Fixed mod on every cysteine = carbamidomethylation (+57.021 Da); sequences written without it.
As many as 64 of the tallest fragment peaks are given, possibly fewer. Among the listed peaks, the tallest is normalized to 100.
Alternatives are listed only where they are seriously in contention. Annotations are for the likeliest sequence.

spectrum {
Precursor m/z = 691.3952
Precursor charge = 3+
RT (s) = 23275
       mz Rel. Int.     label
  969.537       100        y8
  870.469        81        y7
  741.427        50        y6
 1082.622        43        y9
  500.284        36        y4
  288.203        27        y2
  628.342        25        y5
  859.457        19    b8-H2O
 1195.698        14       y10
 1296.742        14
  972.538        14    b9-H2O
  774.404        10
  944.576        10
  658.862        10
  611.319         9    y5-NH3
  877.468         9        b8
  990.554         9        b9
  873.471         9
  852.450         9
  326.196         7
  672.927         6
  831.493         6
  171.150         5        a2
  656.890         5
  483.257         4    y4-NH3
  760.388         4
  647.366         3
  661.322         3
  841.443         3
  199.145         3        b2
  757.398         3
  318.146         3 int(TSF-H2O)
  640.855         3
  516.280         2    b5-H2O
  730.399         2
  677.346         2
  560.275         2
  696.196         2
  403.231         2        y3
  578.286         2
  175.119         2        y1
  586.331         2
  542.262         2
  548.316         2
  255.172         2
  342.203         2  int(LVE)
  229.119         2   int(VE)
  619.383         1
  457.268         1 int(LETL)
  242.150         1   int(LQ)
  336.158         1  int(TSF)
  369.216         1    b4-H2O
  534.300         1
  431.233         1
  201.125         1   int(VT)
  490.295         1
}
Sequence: VVTSFLETLLVELQPDLR 99%
Molecular formula: C95H158N22O29; Calculated mass: 2071.1565 Da; Precursor mass error: +3.5 ppm; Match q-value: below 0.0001; Observed mass: 2071.164 Da

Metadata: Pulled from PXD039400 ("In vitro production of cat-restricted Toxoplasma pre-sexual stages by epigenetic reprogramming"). The study's record names Homo sapiens and Toxoplasma gondii RH. Conditions of this sample: strain: RH AP2XII-1 mAID / AP2XI-2 mAID; material: infected human foreskin fibroblast cells; genotype: AP2XII-1 and AP2XI-2 conditional double knockdown (auxin-inducible degron); treatment: indole-3-acetic acid (AP2 depletion); time: 48 h; medium: DMEM with 10% fetal bovine serum. Proteins were digested with trypsin. Note that the instrument was Q Exactive HF.